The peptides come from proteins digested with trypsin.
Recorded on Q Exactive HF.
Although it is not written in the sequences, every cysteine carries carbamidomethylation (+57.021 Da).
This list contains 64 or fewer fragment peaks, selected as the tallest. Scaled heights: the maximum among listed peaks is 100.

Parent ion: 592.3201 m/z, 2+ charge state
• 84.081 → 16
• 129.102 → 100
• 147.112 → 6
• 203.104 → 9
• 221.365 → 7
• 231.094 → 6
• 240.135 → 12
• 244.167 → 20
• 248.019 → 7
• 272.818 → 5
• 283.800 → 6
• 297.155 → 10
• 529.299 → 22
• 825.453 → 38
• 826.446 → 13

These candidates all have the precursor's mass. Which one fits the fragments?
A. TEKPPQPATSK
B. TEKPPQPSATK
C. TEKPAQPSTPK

Choice C (TEKPAQPSTPK). How many b and y ions match? 3 for A, 3 for B and 5 for C.

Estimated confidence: 0.99
Fragment ions: 129.102 (y1-H2O+); 825.453 (y8+); 529.299 (y5+); 244.167 (y2+); 84.081 (immonium K-NH3); 297.155 (int. PAQ); 203.104 (a2+); 147.112 (y1+); 231.094 (b2+)